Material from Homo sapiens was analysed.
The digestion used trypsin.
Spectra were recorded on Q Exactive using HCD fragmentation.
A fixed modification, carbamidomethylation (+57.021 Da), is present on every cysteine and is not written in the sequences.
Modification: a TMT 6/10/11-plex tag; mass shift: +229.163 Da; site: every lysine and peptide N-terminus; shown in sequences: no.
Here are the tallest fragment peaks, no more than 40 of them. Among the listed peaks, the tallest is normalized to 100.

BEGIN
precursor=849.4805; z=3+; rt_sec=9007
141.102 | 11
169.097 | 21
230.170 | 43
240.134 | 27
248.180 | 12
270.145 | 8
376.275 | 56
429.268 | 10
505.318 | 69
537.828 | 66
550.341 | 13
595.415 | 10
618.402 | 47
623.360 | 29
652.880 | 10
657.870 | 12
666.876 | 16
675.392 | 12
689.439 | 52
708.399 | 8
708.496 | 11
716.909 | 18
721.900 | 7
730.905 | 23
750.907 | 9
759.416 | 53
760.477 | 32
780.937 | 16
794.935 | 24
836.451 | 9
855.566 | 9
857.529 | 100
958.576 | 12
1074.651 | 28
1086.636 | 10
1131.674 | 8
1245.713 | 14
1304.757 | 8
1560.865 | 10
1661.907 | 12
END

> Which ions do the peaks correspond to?
y6 at 857.529 | y2 at 505.318 | b7²⁺ at 537.828 | y1 at 376.275 | b12²⁺ at 759.416 | y4 at 689.439 | y3 at 618.402 | whole tag at 230.170 | y5 at 760.477 | b9²⁺ at 623.360 | b7 at 1074.651 | internal PAA at 240.134 | b13²⁺ at 794.935 | b11²⁺ at 730.905 | internal PA at 169.097 | b10²⁺ at 666.876 | b9 at 1245.713 | y7 at 958.576 | b10-H2O²⁺ at 657.870 | internal PA-CO at 141.102 | b4-NH3 at 708.496 | y9 at 1086.636 | y6²⁺ at 429.268 | b3-NH3 at 595.415 | b12-NH3²⁺ at 750.907 | b14-H2O²⁺ at 836.451 | b5-NH3 at 855.566 | internal ATP at 270.145 | b8 at 1131.674 | b11-H2O²⁺ at 721.900

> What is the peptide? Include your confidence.
RLLLFSDGNSQGATPAAIEK
How sure: 0.99

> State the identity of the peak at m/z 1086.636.
The peak at m/z 1086.636 is assigned to y9, which represents the last 9 residues (GATPAAIEK), charge 1+.